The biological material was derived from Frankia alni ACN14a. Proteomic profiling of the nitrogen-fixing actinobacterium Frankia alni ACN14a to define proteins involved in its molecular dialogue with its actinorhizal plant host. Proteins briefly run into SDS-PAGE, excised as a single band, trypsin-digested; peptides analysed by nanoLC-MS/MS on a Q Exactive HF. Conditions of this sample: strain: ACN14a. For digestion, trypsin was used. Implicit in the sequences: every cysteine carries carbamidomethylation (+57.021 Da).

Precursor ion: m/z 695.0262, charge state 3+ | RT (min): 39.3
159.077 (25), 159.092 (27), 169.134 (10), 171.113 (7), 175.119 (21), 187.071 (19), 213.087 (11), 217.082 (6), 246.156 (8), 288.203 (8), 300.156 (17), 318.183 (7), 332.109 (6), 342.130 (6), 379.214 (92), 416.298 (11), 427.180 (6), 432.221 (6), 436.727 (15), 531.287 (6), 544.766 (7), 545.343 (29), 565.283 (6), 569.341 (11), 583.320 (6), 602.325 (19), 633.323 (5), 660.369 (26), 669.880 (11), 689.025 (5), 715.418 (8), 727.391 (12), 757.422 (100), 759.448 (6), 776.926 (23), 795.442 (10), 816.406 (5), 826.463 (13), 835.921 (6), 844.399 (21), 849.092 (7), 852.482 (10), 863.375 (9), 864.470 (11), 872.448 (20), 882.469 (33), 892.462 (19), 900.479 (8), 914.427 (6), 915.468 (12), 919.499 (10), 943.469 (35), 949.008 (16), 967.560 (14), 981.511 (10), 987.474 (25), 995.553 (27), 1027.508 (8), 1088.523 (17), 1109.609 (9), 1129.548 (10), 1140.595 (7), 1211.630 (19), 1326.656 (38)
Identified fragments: 757.422 y6, 379.214 y6^2, 1326.656 b12, 882.469 b8, 545.343 y4, 995.553 b9, 660.369 y5, 987.474 y8, 159.077 a2, 175.119 y1, 872.448 y7, 187.071 b2, 1211.630 b11, 892.462 y15^2, 1088.523 y9, 300.156 b3, 949.008 y16^2, 436.727 y7^2, 967.560 a9, 213.087 DP internal, 416.298 y3, 569.341 b5, 795.442 b7, 288.203 y2, 544.766 y9^2, 332.109 TDD internal, 217.082 ES internal, 835.921 y14^2, 342.130 PDE internal, 689.025 precursor-H2O^3
Plausible peptides:
#1 DALIRPESLTDDPDEKLR: 0.99
Modified residues: none
Calculated monoisotopic mass: 2082.0593 Da
Cleavages seen: 15 of 17
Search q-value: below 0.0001
Stretches of unproven order: D1-A2, P6-E7